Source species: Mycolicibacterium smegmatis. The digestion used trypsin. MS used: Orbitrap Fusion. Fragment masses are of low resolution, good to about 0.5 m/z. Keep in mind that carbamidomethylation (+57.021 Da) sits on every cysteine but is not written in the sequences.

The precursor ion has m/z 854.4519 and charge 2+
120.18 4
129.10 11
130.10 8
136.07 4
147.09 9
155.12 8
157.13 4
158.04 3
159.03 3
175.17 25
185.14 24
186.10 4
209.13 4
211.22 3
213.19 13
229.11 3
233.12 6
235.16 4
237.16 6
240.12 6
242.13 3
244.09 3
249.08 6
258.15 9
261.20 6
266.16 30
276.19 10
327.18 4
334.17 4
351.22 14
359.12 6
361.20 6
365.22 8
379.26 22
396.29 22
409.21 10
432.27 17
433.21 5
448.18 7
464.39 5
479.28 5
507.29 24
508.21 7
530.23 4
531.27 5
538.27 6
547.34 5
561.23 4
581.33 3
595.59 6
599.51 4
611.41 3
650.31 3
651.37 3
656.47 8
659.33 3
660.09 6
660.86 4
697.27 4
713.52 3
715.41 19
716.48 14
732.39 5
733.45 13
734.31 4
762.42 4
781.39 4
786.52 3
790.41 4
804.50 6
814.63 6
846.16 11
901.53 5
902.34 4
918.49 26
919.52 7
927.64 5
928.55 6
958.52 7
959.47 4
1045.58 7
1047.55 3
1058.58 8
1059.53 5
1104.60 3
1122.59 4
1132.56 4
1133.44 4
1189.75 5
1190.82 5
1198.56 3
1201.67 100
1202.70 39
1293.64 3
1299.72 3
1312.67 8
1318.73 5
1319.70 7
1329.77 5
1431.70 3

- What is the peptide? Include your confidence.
  AAVHQPWPGLIEAYR - 99%

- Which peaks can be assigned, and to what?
  y1 175.17, y3 409.21, y4 538.27, y5 651.37, y8 918.49, y9 1104.60, y10 1201.67, y11 1329.77, b3 242.13, b4 379.26, b5 507.29, b7 790.41, b12 1299.72, y1-H2O 157.13, y7-NH3 804.50, y8-NH3 901.53, y11-NH3 1312.67, y11-H2O²⁺ 656.47, b4-H2O 361.20, a4 351.22, a5 479.28, a7 762.42, imm. Y 136.07, b5 13C 508.21, y8-NH3 13C 902.34, y8 13C 919.52, y10 13C 1202.70